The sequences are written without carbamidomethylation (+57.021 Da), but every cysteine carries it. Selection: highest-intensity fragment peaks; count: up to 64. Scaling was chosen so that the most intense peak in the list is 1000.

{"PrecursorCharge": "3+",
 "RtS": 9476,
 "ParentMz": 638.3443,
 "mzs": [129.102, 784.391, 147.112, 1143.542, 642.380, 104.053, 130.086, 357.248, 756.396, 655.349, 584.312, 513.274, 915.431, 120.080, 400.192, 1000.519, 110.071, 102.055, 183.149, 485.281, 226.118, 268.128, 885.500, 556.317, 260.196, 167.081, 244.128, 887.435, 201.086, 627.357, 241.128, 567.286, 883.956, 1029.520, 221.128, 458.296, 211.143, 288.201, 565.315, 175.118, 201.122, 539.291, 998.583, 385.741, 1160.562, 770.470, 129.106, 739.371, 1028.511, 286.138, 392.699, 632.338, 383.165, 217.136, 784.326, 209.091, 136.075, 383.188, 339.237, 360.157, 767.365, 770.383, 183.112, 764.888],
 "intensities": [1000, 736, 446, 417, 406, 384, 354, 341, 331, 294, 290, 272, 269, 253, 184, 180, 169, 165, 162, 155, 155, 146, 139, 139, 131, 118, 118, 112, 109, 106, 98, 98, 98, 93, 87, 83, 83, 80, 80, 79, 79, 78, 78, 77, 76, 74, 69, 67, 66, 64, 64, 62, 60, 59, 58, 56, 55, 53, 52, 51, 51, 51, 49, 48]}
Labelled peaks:
y1-H2O: 129.102
b7: 784.391
y1: 147.112
b10: 1143.542
y6: 642.380
immonium M: 104.053
y1-NH3: 130.086
y3: 357.248
a7: 756.396
b6: 655.349
b5: 584.312
b4: 513.274
b8: 915.431
b3: 400.192
a9: 1000.519
immonium E: 102.055
int PL-CO: 183.149
a4: 485.281
int PST-H2O: 268.128
y8: 885.500
a5: 556.317
y2: 260.196
int DK: 244.128
a8: 887.435
int AE: 201.086
a6: 627.357
b5-NH3: 567.286
b16^2: 883.956
y4: 458.296
int PL: 211.143
y10^2: 565.315
y9: 998.583
y7^2: 385.741
y7: 770.470
b9: 1028.511
int PST: 286.138
b7^2: 392.699
prec-H2O^3: 632.338
b3-NH3: 383.165
int PSTP: 383.188
y3-H2O: 339.237
int MLD: 360.157
b7-NH3: 767.365
Rank 1: RENLAAEMLDKPSTPLK (confidence 0.99)
Monoisotopic mass: 1912.0088 Da
Intensity explained: 82%
Cleavages seen: 13 of 16
Protein: non-specific serine/threonine protein kinase (bma-unc-22, A0A0K0JSP5)
Measured neutral mass: 1912.011 Da

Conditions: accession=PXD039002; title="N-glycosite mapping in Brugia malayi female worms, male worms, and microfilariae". The sample was prepared from Brugia malayi. Experimental condition: material: whole worms; time: adult male; treatment: PNGase F deglycosylation in 18O water; extract: total tryptic peptides (no enrichment). The protease used was trypsin. Instrument used: Q Exactive.